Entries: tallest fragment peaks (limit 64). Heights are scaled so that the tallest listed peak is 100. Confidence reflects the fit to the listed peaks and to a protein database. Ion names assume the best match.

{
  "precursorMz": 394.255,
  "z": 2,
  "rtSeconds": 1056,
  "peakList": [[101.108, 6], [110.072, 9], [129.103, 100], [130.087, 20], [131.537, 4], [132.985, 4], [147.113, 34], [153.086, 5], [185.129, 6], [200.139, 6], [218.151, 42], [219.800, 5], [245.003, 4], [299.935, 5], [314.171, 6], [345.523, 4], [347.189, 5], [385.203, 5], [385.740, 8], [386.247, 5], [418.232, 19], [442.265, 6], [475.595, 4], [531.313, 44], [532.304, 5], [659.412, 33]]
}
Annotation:
147.113	y1 +K
218.151	y2 +A
347.189	y3 +E
418.232	y4 +A
531.313	y5 +L
659.412	y6 +K
129.103	y1-H2O
130.087	y1-NH3
200.139	y2-H2O
101.108	a1
385.740	prec-NH3²⁺
185.129	int LA
314.171	int LAE
442.265	int KLAE
Top candidate: KKLAEAK
Confidence in the match: high, 99%
PTMs: none; Molecular formula: C35H66N10O10; Theoretical neutral mass: 786.4963 Da; Share of listed intensity explained: 85%; Bonds covered: 6 of 6; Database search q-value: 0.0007; Measured neutral mass: 786.495 Da

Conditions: The sample was sourced from Homo sapiens. The sample: run type: fraction series; material: kidney cortex biopsy, pooled; fraction: gel slice 18. Protein cleavage by trypsin. The measurements were made on Q Exactive HF.